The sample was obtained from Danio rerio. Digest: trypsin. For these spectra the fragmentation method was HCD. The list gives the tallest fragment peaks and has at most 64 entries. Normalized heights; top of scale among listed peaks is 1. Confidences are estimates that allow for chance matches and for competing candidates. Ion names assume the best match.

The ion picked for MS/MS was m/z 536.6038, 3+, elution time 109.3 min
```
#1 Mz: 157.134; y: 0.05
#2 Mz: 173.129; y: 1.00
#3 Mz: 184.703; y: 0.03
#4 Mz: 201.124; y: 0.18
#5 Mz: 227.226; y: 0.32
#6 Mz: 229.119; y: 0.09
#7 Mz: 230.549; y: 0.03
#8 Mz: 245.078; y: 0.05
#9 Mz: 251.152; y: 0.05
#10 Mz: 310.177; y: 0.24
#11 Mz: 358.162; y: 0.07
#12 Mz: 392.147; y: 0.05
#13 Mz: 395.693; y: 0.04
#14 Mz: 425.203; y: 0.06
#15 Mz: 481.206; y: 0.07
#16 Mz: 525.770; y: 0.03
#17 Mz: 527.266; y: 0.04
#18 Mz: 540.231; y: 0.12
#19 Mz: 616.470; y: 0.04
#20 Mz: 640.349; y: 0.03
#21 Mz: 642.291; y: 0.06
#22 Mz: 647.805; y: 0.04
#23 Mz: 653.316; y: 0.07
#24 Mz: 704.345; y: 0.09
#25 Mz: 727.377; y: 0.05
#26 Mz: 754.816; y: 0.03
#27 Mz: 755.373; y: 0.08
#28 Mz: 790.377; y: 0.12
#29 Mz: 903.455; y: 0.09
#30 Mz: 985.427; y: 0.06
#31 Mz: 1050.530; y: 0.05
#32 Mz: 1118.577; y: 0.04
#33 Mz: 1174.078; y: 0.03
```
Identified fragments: 310.18 -> y2 | 425.20 -> y3 | 540.23 -> y4 | 653.32 -> y5 | 790.38 -> y6 | 395.69 -> y6^2+ | 903.46 -> y7 | 1050.53 -> y8 | 525.77 -> y8^2+ | 647.81 -> y10^2+ | 704.35 -> y11^2+ | 201.12 -> b2 | 173.13 -> a2 | 229.12 -> internal ID | 245.08 -> internal DE | 251.15 -> internal LH | 358.16 -> internal IDE | 392.15 -> internal DEF | 481.21 -> internal HIN[Deamidated]D | 527.27 -> internal EFLH
Leading candidate: SIIDEFLHIN[Deamidated]DYK
Confidence in the match: 0.99
Next best: n/a
Elemental formula: C74H110N16O24 | Monoisotopic mass: 1606.7879 Da | Precursor mass error: +1.0 ppm | Share of listed intensity explained: 75% | Backbone bonds with an ion: 9 of 12 | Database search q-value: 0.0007 | Stretches of unproven order: S1-I2, D4-E5, Y12-K13